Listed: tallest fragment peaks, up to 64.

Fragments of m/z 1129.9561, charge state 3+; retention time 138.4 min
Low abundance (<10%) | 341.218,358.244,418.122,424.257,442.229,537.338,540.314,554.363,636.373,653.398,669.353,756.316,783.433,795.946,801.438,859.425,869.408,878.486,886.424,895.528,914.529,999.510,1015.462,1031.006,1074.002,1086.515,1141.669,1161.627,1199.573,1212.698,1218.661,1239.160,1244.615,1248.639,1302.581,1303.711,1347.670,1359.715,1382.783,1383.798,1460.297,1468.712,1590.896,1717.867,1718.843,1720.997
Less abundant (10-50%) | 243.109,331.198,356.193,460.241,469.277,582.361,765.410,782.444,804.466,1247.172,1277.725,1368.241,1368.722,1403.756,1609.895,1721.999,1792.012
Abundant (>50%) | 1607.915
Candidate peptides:
  LLNQLAEIGNSSDLQALPQGLANLLNKVEPSK | 0.99
Formula: C148H251N41O49
Calculated mass: 3386.8409 Da
Explained intensity: 69%
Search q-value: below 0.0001
Observed mass: 3386.846 Da
Stretches of unproven order: L1-N3, S11-Q15, P18-L21, N23-L24, N26-V28, P30-K32
Peak assignments:
331.198	y3 +PSK
460.241	y4 +E
801.438	y7 +NKV
914.529	y8 +L
1141.669	y10 +NL
1212.698	y11 +A
1607.915	y15
804.466	y15^2
1720.997	y16 +L
1792.012	y17 +A
1161.627	y22^2
1218.661	y23^2 +N
1247.172	y24^2 +G
1303.711	y25^2 +I
1368.241	y26^2 +E
1403.756	y27^2 +A
1460.297	y28^2 +L
341.218	b3 +LLN
469.277	b4 +Q
582.361	b5 +L
653.398	b6 +A
782.444	b7 +E
895.528	b8 +I
442.229	y4-18
783.433	y7-18
1590.896	y15-17
795.946	y15-17^2
1359.715	y26-17^2
636.373	b6-17
765.410	b7-17
554.363	a5
243.109	int NQ
356.193	int LNQ
1721.999	y16+i

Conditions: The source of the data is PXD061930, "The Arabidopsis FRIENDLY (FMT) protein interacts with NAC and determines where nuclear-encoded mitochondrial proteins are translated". The sample under study is from Arabidopsis thaliana. Recorded for this sample: material: seedlings; time: 8 days growth, 6 h biotin labelling; medium: liquid medium; extract: streptavidin-purified biotinylated proteins, on-bead trypsin digest. Peptides were generated by digestion with trypsin. Analysis was carried out on Q Exactive Plus.